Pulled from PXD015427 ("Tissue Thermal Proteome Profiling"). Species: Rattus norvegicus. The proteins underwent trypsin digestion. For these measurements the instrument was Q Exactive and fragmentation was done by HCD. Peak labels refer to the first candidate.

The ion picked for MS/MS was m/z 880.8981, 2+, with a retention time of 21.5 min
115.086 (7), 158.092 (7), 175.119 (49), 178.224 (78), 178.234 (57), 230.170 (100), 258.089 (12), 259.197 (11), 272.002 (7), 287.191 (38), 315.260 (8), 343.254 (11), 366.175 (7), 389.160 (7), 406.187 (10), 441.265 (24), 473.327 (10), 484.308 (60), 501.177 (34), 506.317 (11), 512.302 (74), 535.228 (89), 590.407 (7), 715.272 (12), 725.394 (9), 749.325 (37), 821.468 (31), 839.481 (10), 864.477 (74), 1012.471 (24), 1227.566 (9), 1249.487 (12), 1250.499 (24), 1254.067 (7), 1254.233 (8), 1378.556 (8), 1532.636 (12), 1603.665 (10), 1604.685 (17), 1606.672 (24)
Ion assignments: 175.12 [y1 +R], 406.19 [y3 +C(cam)A], 535.23 [y4 +E], 749.33 [y6 +VD], 1249.49 [y10], 287.19 [b1 +(tmt)-G], 441.27 [b3 +PG], 512.30 [b4 +A], 1012.47 [b8], 158.09 [y1-NH3], 389.16 [y3-NH3], 259.20 [a1], 484.31 [a4], 501.18 [internal PC(cam)QD], 715.27 [internal PC(cam)QDVD], 230.17 [tag ion]
Candidate sequences:
1. (tmt)-GPGAPC(cam)QDVDEC(cam)AR, almost certain
Mods: a TMT 6/10/11-plex tag on the N-terminus, carbamidomethylation on C6 and carbamidomethylation on C12
Precursor error: -0.2 ppm
Cleavages seen: 7 of 13
Measured neutral mass: 1759.782 Da